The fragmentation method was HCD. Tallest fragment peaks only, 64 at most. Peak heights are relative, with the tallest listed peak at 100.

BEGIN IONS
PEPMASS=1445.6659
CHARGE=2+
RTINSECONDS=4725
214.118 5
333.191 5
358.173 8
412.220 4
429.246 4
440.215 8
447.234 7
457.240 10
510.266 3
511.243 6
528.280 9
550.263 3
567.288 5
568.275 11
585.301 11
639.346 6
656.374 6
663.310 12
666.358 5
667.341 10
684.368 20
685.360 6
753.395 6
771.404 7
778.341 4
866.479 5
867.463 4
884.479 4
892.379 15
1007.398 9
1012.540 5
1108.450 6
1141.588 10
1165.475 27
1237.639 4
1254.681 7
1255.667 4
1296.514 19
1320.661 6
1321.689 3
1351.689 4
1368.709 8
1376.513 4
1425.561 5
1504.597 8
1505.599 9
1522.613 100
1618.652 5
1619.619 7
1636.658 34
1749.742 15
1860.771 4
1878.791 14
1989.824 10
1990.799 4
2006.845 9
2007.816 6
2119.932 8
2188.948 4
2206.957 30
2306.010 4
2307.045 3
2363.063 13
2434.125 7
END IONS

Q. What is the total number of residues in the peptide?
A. Its length is 27 residues.

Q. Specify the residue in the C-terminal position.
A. It is lysine (K).

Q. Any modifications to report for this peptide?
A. No, there is none to report.

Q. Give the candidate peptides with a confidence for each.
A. SGVNVAGVSLQELNPEMGTDNDSENWK
Reliability: confident
Lower-ranked matches: none found

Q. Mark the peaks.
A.
214.12 int VN
333.19 y2
358.17 b4
429.25 a5
440.22 b5-NH3
447.23 y3
457.24 b5
510.27 b6-H2O
511.24 b6-NH3
528.28 b6
567.29 b7-H2O
568.28 b7-NH3
585.30 b7
656.37 a8
663.31 y5
666.36 b8-H2O
667.34 b8-NH3
684.37 b8
753.40 b9-H2O
771.40 b9
778.34 y6
866.48 b10-H2O
867.46 b10-NH3
884.48 b10
892.38 y7
1007.40 y8
1012.54 b11
1108.45 y9
1141.59 b12
1165.48 y10
1237.64 b13-NH3
1254.68 b13
1296.51 y11
1351.69 b14-NH3
1368.71 b14
1425.56 y12
1504.60 y13-H2O
1505.60 y13-NH3
1522.61 y13
1618.65 y14-H2O
1619.62 y14-NH3
1636.66 y14
1749.74 y15
1860.77 y16-H2O
1878.79 y16
1989.82 y17-NH3
2006.85 y17
2119.93 y18
2188.95 y19-H2O
2206.96 y19
2306.01 y20
2363.06 y21
2434.13 y22

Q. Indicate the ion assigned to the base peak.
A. m/z 1522.613 is labelled y13, which refers to the last 13 residues (PEMGTDNDSENWK), charge 1+.

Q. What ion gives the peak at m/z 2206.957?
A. You are looking at y19 at m/z 2206.957, which corresponds to the last 19 residues (SLQELNPEMGTDNDSENWK), charge 1+.

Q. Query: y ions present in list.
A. y2, y3, y5, y6, y7, y8, y9, y10, y11, y12, y13, y14, y15, y16, y17, y18, y19, y20, y21 and y22.

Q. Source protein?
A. L-lactate dehydrogenase B chain (LDHB, P07195), residues 203 to 229.